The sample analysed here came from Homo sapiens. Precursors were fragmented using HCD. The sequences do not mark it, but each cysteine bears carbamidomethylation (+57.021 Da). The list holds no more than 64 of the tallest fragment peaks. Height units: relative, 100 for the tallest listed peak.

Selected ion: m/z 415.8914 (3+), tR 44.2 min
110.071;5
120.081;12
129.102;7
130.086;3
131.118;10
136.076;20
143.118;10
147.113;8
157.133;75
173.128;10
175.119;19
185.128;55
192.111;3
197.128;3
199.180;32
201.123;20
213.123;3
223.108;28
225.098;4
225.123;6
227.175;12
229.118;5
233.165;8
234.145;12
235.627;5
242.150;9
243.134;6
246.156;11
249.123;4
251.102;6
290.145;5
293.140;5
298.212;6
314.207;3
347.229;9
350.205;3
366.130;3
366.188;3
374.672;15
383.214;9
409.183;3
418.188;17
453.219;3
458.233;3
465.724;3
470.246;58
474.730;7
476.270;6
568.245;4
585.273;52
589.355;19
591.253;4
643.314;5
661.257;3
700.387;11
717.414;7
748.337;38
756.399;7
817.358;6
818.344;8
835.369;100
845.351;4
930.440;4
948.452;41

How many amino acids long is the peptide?
A total of 11 residues.

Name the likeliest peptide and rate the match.
IAILSYN(deam)SHAR
Conf.: 99%

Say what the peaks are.
110.071 is imm H, 136.076 is imm Y, 157.133 is a2, 173.128 is LS-CO internal, 175.119 is y1, 185.128 is b2, 192.111 is y3 2+, 199.180 is IL-CO internal, 201.123 is LS internal, 223.108 is SY-CO internal, 225.098 is SH internal, 227.175 is IL internal, 235.627 is y4 2+, 246.156 is y2, 251.102 is SY internal, 293.140 is y5 2+, 298.212 is b3, 314.207 is ILS internal, 366.130 is SYN(deam) internal, 366.188 is y3-NH3, 374.672 is y6 2+, 383.214 is y3, 409.183 is y7-H2O 2+, 418.188 is y7 2+, 453.219 is y4-NH3, 465.724 is y8-H2O 2+, 470.246 is y4, 474.730 is y8 2+, 568.245 is y5-NH3, 585.273 is y5, 748.337 is y6, 817.358 is y7-H2O, 818.344 is y7-NH3, 835.369 is y7, 930.440 is y8-H2O, 948.452 is y8

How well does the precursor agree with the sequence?
Theory gives m/z 415.8911; the error is then +0.8 ppm.

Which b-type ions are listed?
b2 and b3.